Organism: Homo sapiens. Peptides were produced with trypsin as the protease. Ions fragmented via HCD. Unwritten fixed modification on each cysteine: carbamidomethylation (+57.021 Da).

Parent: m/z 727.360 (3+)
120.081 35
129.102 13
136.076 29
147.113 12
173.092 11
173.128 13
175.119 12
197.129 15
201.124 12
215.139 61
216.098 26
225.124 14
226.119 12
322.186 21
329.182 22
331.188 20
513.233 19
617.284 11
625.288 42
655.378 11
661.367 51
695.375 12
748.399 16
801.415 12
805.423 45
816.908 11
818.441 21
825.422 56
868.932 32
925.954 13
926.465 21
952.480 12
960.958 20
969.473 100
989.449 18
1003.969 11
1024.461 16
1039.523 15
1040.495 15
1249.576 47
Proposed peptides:
1. ELSNSPLREN[+0.9840]SFGSPLEFR, 0.99
PTMs: deamidation on N10
Monoisotopic mass: 2179.0546 Da
Bond coverage: 12 of 18
Species: Homo sapiens
Precursor neutral mass: 2179.058 Da
Order taken from the database: E1-L2, P6-N10, P15-L16
Peak annotations: 120.081: imm F; 173.128: int(LS-CO); 175.119: y1; 201.124: int(LS); 215.139: a2; 225.124: b2-H2O; 226.119: y3++; 322.186: y2; 331.188: y5++; 513.233: b5-H2O; 661.367: y5; 748.399: y6; 805.423: y7; 816.908: y14-NH3++; 825.422: y14++; 868.932: y15++; 925.954: y16++; 952.480: y8; 960.958: y17-NH3++; 969.473: y17++; 1039.523: y9